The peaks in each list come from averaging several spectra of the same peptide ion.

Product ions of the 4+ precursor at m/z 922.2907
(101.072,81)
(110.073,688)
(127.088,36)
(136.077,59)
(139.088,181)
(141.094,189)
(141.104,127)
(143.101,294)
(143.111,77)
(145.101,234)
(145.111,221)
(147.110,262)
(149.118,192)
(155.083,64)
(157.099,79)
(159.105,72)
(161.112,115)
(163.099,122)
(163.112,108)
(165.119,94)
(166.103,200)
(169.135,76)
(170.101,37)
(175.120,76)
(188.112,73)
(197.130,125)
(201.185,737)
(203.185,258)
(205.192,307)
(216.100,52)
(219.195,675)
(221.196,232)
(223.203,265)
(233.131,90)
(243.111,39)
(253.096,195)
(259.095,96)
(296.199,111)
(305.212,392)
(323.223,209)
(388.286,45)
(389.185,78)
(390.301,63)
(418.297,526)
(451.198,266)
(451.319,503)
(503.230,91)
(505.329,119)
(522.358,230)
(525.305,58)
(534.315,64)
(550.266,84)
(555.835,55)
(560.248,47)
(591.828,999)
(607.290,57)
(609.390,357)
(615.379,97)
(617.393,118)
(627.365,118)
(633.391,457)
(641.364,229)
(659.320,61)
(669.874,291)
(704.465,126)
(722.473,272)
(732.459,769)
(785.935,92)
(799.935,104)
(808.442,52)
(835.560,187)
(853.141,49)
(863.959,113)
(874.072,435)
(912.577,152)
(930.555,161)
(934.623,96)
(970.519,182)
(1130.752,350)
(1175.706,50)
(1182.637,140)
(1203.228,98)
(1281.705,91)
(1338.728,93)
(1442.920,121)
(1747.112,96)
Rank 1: [iTRAQ8plex]-ISQVPTHDVGPYQNVPSK[iTRAQ8plex]PVVILSAK[iTRAQ8plex] - 0.99
Calculated mass: 3685.1335 Da
Residues the ladder does not order: P5-T6, P11-Y12, N14-V15, P16-K18, P19-V20
Ions assigned: {"immonium Q": 101.07, "immonium H": 110.07, "int GP-CO": 127.09, "immonium Y": 136.08, "int GP": 155.08, "int VG": 157.10, "int VP-CO": 169.14, "int VP": 197.13, "int SQ": 216.10, "int QN": 243.11, "int HD": 253.10, "int PVV": 296.20, "cleaved tag": 305.21, "int PYQ": 389.19, "a1": 390.30, "b1": 418.30, "int PTHD": 451.20, "y1": 451.32, "int PYQN": 503.23, "b2": 505.33, "y2": 522.36, "b7-H2O^2+": 525.31, "b7^2+": 534.32, "int PTHDV": 550.27, "b8^2+": 591.83, "int PTHDVG": 607.29, "y3": 609.39, "b3-H2O": 615.38, "int PSK[iTRAQ8plex]": 617.39, "b3": 633.39, "b9^2+": 641.36, "b10^2+": 669.87, "y4-H2O": 704.47, "y4": 722.47, "b4": 732.46, "b12^2+": 799.94, "y5": 835.56, "b13^2+": 863.96, "y11^2+": 874.07, "int PSK[iTRAQ8plex]PVV": 912.58, "b6": 930.56, "y6": 934.62, "b15^2+": 970.52, "y8": 1130.75, "b8": 1182.64, "y17^2+": 1203.23, "b9": 1281.71, "b10": 1338.73, "y11": 1747.11}

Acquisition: Sample origin: Escherichia coli. Peptides were fragmented with HCD.